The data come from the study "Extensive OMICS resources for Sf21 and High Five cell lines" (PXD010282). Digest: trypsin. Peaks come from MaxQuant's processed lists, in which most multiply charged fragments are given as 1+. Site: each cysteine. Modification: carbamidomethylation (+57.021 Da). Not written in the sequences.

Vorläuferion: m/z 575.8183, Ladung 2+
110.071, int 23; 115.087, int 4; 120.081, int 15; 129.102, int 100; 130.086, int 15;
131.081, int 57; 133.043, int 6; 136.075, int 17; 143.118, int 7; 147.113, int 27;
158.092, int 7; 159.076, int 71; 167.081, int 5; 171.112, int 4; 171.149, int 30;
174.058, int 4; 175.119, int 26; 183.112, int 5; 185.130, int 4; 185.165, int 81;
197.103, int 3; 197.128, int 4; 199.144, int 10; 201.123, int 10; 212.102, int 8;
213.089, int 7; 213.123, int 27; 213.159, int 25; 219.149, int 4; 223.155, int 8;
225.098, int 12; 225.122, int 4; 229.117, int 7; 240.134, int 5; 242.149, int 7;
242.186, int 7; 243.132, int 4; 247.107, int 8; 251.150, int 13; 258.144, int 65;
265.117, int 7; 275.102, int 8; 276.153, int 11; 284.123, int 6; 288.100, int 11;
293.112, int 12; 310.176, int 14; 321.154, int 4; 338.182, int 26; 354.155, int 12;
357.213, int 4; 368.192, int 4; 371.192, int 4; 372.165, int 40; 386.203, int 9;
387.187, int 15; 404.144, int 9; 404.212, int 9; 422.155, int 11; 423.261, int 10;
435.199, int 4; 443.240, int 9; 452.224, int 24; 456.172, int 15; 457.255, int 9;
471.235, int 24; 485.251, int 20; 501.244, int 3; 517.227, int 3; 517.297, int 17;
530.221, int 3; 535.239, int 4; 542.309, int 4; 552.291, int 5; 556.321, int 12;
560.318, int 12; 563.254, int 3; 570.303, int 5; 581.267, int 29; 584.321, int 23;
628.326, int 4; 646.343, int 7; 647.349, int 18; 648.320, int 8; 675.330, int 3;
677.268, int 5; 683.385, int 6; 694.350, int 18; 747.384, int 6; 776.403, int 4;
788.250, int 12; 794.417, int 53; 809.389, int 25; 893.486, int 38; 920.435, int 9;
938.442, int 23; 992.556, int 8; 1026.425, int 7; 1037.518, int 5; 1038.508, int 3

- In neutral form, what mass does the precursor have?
  First m/z − 1.00728, then × 2: 1149.622 Da.

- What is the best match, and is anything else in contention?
  SAVVFSHIYK (99%)

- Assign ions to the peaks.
  110.071	H immonium
120.081	F immonium
129.102	y1-H2O
130.086	y1-NH3
131.081	a2
136.075	Y immonium
147.113	y1
159.076	b2
240.134	b3-H2O
258.144	b3
310.176	y2
338.182	int SHI
354.155	int FSH-H2O
357.213	b4
372.165	int FSH
423.261	y3
471.235	int VFSH
485.251	int FSHI
501.244	int SHIY
542.309	y4-H2O
560.318	y4
647.349	y5
776.403	y6-H2O
794.417	y6
893.486	y7
992.556	y8